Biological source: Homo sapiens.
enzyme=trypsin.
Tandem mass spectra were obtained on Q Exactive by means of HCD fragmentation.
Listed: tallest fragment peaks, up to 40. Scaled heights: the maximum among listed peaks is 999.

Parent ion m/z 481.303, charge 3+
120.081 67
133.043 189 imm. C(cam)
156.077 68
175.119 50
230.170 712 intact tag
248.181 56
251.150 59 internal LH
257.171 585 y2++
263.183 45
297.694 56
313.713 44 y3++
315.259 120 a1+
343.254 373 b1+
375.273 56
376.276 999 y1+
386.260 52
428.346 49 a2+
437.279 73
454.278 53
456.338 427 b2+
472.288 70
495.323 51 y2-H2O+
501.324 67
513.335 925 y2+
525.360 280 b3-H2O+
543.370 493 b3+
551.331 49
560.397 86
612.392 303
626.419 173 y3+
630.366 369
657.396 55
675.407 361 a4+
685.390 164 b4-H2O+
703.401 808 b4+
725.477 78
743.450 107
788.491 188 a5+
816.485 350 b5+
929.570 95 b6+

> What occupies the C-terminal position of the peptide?
Lysine, written K.

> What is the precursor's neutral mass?
1440.887 Da, where the mass equals 3 times (m/z − 1.00728).

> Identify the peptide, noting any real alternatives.
[TMT6plex]-LLSC[Carbamidomethyl]LLHK[TMT6plex]
Reliability: confident
Next best: none